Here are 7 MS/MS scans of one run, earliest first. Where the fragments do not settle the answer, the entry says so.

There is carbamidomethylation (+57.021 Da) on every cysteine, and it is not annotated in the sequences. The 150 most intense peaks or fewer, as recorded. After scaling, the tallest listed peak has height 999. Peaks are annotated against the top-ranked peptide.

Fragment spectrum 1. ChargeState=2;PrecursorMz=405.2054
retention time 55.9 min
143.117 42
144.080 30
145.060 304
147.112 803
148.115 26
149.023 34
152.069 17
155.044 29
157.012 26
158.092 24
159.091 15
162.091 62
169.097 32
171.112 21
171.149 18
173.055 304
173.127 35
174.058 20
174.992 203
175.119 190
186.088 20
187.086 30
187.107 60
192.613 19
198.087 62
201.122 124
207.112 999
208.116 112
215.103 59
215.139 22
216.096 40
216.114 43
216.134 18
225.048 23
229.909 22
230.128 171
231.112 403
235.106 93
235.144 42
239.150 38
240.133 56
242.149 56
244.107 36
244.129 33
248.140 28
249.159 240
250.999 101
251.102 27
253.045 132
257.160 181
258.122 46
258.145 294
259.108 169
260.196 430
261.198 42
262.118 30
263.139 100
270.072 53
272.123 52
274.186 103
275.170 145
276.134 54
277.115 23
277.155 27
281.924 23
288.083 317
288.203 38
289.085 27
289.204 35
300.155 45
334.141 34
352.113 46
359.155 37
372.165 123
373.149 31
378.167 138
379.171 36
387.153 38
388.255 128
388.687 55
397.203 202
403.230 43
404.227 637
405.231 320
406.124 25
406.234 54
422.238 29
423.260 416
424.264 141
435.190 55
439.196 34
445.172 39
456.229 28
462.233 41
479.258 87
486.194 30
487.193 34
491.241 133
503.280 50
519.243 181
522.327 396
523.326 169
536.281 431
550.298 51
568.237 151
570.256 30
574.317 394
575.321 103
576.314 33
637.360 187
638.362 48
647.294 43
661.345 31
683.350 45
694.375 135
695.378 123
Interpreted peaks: 145.060 -> a2 | 147.112 -> y1 | 148.115 -> y1 13C | 155.044 -> b2-H2O | 173.055 -> b2 | 174.058 -> b2 13C | 260.196 -> y2 | 261.198 -> y2 13C | 270.072 -> b3-H2O | 272.123 -> internal GDV | 288.083 -> b3 | 289.085 -> b3 13C | 359.155 -> a4 | 378.167 -> internal DVY | 379.171 -> internal DVY 13C | 387.153 -> b4 | 423.260 -> y3 | 424.264 -> y3 13C | 522.327 -> y4 | 523.326 -> y4 13C | 637.360 -> y5 | 638.362 -> y5 13C | 694.375 -> y6 | 695.378 -> y6 13C
Candidate sequences:
#1 DGDVYIK, 99%
Monoisotopic mass: 808.3967 Da
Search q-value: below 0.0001
Organism: Bdellovibrio bacteriovorus
Neutral mass: 808.396 Da

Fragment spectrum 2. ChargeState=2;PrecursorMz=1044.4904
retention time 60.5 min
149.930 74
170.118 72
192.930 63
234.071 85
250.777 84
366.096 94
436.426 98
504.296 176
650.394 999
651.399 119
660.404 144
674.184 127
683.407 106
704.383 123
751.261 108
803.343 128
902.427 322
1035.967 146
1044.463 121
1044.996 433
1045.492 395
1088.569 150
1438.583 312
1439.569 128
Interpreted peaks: 504.296 -> internal PHVGL | 650.394 -> y6 | 651.399 -> y6 13C | 803.343 -> b7 | 902.427 -> b8 | 1035.967 -> parent-NH3^2+ | 1438.583 -> b12
Candidate sequences:
#1 HGDHEQVVFCNDPHVGLK, 60%
Neutral mass: 2086.966 Da

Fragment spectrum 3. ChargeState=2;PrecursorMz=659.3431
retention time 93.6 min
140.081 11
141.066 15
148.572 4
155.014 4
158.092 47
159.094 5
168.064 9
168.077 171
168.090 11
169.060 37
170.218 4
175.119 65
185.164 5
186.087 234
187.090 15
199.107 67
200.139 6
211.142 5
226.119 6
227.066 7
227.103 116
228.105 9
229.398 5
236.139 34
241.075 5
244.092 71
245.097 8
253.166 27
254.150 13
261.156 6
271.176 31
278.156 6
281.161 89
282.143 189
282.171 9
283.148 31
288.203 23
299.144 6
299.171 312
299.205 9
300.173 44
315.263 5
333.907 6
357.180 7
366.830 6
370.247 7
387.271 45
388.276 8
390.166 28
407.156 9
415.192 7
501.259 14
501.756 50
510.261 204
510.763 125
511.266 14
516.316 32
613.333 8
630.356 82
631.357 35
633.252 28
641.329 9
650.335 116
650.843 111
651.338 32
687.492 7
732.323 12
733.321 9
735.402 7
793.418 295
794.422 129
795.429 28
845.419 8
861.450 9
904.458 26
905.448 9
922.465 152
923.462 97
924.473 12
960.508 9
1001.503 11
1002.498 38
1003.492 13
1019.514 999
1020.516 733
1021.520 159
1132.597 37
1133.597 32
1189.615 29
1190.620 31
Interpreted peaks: 158.092 -> a2 | 159.094 -> a2 13C | 168.077 -> b2-H2O | 169.060 -> b2-NH3 | 175.119 -> y1 | 186.087 -> b2 | 187.090 -> b2 13C | 199.107 -> internal PE-CO | 211.142 -> internal LP | 227.103 -> internal PE | 228.105 -> internal PE 13C | 244.092 -> internal NE | 245.097 -> internal NE 13C | 271.176 -> a3 | 281.161 -> b3-H2O | 282.143 -> b3-NH3 | 283.148 -> b3-NH3 13C | 288.203 -> y2 | 299.171 -> b3 | 300.173 -> b3 13C | 370.247 -> y3-NH3 | 387.271 -> y3 | 388.276 -> y3 13C | 390.166 -> internal PEY | 407.156 -> internal EYN | 501.259 -> y8-H2O^2+ | 510.261 -> y8^2+ | 510.763 -> y8^2+ 13C | 511.266 -> y8^2+ 13C2 | 516.316 -> y4 | 613.333 -> y5-NH3 | 630.356 -> y5 | 631.357 -> y5 13C | 633.252 -> internal PEYNE | 650.335 -> parent-H2O^2+ | 650.843 -> parent-H2O^2+ 13C | 732.323 -> internal PEYNEV | 733.321 -> internal PEYNEV 13C | 793.418 -> y6 | 794.422 -> y6 13C | 795.429 -> y6 13C2 | 904.458 -> y7-H2O | 922.465 -> y7 | 923.462 -> y7 13C | 924.473 -> y7 13C2 | 1001.503 -> y8-H2O | 1019.514 -> y8 | 1020.516 -> y8 13C | 1021.520 -> y8 13C2 | 1132.597 -> y9 | 1133.597 -> y9 13C | 1189.615 -> y10 | 1190.620 -> y10 13C
Candidate sequences:
#1 QGLPEYNEVLR, 99%
Monoisotopic mass: 1316.6725 Da
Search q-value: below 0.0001
Neutral mass: 1316.672 Da

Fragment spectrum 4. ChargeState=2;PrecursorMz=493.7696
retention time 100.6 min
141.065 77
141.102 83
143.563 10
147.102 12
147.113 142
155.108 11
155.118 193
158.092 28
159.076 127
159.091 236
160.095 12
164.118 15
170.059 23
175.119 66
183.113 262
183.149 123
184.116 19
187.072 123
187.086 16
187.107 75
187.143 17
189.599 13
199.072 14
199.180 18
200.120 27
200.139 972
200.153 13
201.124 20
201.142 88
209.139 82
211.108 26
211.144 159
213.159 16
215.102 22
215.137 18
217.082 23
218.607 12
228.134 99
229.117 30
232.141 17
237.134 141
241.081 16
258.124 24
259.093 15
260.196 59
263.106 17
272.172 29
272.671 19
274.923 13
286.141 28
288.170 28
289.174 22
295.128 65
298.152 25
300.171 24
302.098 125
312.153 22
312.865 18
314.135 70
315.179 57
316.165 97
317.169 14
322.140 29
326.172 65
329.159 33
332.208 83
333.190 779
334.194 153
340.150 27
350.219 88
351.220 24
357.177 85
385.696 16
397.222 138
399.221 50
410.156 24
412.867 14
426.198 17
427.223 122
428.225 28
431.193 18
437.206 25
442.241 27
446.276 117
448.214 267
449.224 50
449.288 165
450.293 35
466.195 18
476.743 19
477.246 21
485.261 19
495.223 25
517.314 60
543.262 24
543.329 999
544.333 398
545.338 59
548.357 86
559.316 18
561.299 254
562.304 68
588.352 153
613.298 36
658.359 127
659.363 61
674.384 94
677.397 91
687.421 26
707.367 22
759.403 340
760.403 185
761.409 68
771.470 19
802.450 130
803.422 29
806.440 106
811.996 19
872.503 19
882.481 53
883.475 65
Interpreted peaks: 147.113 -> y1 | 159.091 -> imm W | 160.095 -> imm W 13C | 183.149 -> internal PL-CO | 187.143 -> internal LT-CO | 199.072 -> internal TD-H2O | 200.139 -> a2 | 201.142 -> a2 13C | 211.108 -> b2-NH3 | 211.144 -> internal PL | 215.137 -> internal LT | 217.082 -> internal TD | 228.134 -> b2 | 272.172 -> y4^2+ | 272.671 -> y4^2+ 13C | 300.171 -> internal LW | 312.153 -> b3-NH3 | 314.135 -> internal TDP | 315.179 -> y2-H2O | 316.165 -> y2-NH3 | 317.169 -> y2-NH3 13C | 326.172 -> internal DPL | 333.190 -> y2 | 334.194 -> y2 13C | 397.222 -> internal PLW | 426.198 -> b4-H2O | 446.276 -> y3 | 485.261 -> parent-NH3^2+ | 543.329 -> y4 | 544.333 -> y4 13C | 545.338 -> y4 13C2 | 658.359 -> y5 | 659.363 -> y5 13C | 759.403 -> y6 | 760.403 -> y6 13C | 761.409 -> y6 13C2
Candidate sequences:
#1 NLTDPLWK, 99%
Monoisotopic mass: 985.5233 Da
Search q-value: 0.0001
Neutral mass: 985.525 Da
Another precursor seems to contribute: HVIVVEEIIDTGR, 3+, precursor 493.94. Ions: 175.119 -> y1 | 232.141 -> y2 | 237.134 -> b2 | 350.219 -> b3 | 448.214 -> y4 | 449.288 -> b4 | 548.357 -> b5 | 561.299 -> y5 | 674.384 -> y6 | 677.397 -> b6 | 803.422 -> y7 | 806.440 -> b7

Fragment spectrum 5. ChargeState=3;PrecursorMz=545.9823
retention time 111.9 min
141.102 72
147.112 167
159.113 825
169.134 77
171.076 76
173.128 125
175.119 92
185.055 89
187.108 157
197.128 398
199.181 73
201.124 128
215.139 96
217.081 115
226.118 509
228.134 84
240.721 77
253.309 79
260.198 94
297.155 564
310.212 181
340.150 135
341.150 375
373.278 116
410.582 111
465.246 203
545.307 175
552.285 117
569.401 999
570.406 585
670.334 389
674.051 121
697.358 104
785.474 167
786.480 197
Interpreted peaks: 147.112 -> y1 | 159.113 -> a2 | 187.108 -> b2 | 260.198 -> y2 | 297.155 -> internal PQA | 310.212 -> internal PVI | 373.278 -> y3 | 465.246 -> b5-H2O | 569.401 -> y5 | 570.406 -> y5 13C | 785.474 -> y7
Candidate sequences:
#1 SVPQAPASLTDPVILK, 90%
Monoisotopic mass: 1634.9243 Da
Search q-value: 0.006
Organism: Bdellovibrio bacteriovorus
Neutral mass: 1634.925 Da

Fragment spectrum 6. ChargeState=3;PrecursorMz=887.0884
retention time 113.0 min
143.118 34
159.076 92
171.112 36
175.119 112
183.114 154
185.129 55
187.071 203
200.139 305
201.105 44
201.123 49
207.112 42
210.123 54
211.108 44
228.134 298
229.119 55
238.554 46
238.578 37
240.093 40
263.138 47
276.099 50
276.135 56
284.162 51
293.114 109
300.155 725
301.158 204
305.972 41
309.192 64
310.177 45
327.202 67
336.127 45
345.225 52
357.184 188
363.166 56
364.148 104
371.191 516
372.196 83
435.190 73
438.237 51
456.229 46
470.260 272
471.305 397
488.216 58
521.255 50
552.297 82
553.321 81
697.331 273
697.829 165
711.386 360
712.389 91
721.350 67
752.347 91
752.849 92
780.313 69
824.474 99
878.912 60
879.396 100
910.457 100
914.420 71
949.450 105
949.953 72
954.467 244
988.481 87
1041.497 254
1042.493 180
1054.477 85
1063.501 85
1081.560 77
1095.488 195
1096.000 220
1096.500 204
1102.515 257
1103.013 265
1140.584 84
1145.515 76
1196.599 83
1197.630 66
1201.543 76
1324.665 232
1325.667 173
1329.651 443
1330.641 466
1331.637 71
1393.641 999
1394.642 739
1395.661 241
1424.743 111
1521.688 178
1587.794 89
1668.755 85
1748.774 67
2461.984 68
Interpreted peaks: 159.076 -> a2 | 187.071 -> b2 | 300.155 -> b3 | 301.158 -> b3 13C | 363.166 -> internal SFQ | 364.148 -> internal YEA | 371.191 -> b4 | 372.196 -> b4 13C | 435.190 -> internal YEAA | 470.260 -> b5 | 471.305 -> y4 | 697.331 -> y12^2+ | 697.829 -> y12^2+ 13C | 752.347 -> y13-H2O^2+ | 752.849 -> y13-NH3^2+ | 910.457 -> y7 | 949.450 -> y17^2+ | 949.953 -> y17^2+ 13C | 1063.501 -> y19-CH4SO^2+ | 1095.488 -> y19^2+ | 1329.651 -> y12-CH4SO | 1393.641 -> y12 | 1394.642 -> y12 13C | 1521.688 -> y13 | 1668.755 -> y14
Candidate sequences:
#1 DAIAVYEAASFQPGEAEM[Oxidation]YEPARK, 90%
Monoisotopic mass: 2658.2272 Da
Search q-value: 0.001
Organism: Bdellovibrio bacteriovorus
Neutral mass: 2658.243 Da

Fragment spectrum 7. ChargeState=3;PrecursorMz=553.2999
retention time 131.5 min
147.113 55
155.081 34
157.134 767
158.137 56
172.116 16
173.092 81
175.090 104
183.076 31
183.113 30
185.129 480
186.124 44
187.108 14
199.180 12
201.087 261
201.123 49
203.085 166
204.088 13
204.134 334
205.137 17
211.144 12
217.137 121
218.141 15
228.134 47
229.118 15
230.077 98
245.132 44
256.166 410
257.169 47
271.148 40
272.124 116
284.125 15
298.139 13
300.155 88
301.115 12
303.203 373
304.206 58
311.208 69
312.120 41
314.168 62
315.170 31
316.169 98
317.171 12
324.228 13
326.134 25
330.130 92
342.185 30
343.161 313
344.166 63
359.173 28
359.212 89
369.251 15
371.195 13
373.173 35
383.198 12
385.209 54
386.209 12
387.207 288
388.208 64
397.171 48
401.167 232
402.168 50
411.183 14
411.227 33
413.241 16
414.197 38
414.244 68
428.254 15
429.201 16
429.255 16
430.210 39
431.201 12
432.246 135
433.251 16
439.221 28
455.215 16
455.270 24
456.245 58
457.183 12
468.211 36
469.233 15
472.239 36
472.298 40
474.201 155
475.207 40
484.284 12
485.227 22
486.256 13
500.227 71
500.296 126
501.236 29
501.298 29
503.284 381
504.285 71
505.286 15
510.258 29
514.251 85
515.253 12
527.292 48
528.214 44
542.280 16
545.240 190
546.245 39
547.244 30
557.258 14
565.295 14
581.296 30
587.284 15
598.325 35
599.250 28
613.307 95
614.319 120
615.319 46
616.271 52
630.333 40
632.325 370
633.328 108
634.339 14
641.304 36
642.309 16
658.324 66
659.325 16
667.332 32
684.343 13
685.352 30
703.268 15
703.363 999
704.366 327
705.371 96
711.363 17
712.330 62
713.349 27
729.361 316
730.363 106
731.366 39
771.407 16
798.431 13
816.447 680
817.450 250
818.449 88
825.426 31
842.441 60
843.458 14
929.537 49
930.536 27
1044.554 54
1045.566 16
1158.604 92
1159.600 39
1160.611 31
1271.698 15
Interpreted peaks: 147.113 -> y1 | 157.134 -> a2 | 158.137 -> a2 13C | 173.092 -> internal AE-CO | 175.090 -> internal AM-CO | 183.076 -> internal AE-H2O | 185.129 -> b2 | 186.124 -> y2-H2O | 187.108 -> y2-NH3 | 201.087 -> internal AE | 201.123 -> internal DI-CO | 203.085 -> internal AM | 204.088 -> internal AM 13C | 204.134 -> y2 | 205.137 -> y2 13C | 217.137 -> internal MI-CO | 218.141 -> internal MI-CO 13C | 228.134 -> internal IN | 229.118 -> internal DI | 230.077 -> internal ND | 245.132 -> internal MI | 256.166 -> b3 | 257.169 -> b3 13C | 272.124 -> internal AEA | 300.155 -> internal AEV | 303.203 -> y3 | 304.206 -> y3 13C | 312.120 -> internal EAE-H2O | 316.169 -> internal IAM | 317.171 -> internal IAM 13C | 330.130 -> internal EAE | 343.161 -> internal IND | 344.166 -> internal IND 13C | 359.173 -> internal MIN | 359.212 -> a4 | 385.209 -> internal IAEA | 387.207 -> b4 | 388.208 -> b4 13C | 401.167 -> internal AEAE | 402.168 -> internal AEAE 13C | 413.241 -> internal DIIA | 429.201 -> internal EAEV | 429.255 -> internal IAMI | 430.210 -> internal AMIN | 432.246 -> y4 | 433.251 -> y4 13C | 456.245 -> internal INDI | 474.201 -> internal MIND | 475.207 -> internal MIND 13C | 486.256 -> y5-NH3 | 503.284 -> y5 | 504.285 -> y5 13C | 505.286 -> y5 13C2 | 614.319 -> y6-H2O | 615.319 -> y6-H2O 13C | 632.325 -> y6 | 633.328 -> y6 13C | 685.352 -> y7-H2O | 703.363 -> y7 | 704.366 -> y7 13C | 705.371 -> y7 13C2 | 712.330 -> b7-NH3 | 729.361 -> b7 | 730.363 -> b7 13C | 731.366 -> b7 13C2 | 798.431 -> y8-H2O | 816.447 -> y8 | 817.450 -> y8 13C | 818.449 -> y8 13C2 | 825.426 -> b8-NH3 | 842.441 -> b8 | 929.537 -> y9 | 930.536 -> y9 13C | 1044.554 -> y10 | 1045.566 -> y10 13C | 1158.604 -> y11 | 1159.600 -> y11 13C | 1160.611 -> y11 13C2
Candidate sequences:
#1 AIAMINDIIAEAEVGK, 99%
Monoisotopic mass: 1656.8757 Da
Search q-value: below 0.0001
Organism: Bdellovibrio bacteriovorus
Neutral mass: 1656.878 Da

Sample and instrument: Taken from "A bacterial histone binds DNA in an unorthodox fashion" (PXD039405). Experimental condition: organism: Bdellovibrio bacteriovorus; material: cells; extract: whole cell extract; method: Q Exactive, HCD, 120 min gradient. Digestion enzyme: trypsin. Peptide fragmentation: HCD.